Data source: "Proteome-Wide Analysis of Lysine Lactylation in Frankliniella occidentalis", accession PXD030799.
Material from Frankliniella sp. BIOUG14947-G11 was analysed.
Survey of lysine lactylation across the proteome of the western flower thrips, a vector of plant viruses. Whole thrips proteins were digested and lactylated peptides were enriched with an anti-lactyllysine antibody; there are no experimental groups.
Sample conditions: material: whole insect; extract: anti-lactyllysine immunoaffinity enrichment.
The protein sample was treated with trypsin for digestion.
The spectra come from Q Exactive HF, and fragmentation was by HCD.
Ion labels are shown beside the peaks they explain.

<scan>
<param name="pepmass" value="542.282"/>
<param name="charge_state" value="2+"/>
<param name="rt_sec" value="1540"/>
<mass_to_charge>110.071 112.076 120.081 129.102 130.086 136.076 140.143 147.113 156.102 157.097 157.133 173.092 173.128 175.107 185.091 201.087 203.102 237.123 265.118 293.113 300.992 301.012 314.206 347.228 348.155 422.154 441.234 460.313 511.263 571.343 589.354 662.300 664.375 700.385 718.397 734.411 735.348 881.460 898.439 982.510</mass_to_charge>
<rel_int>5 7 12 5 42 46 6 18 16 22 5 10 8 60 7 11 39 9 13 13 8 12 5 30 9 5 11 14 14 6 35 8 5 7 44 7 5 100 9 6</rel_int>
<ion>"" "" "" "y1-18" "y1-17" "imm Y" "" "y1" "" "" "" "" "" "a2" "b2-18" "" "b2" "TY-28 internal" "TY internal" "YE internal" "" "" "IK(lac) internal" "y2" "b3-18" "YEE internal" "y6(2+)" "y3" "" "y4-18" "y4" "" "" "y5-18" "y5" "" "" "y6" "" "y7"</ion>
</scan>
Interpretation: TTYEEIK(lac)K, 0.90
Molecular formula: C48H78N10O18
Calculated monoisotopic mass: 1082.5496 Da
Intensity explained: 75%
Stretches of unproven order: none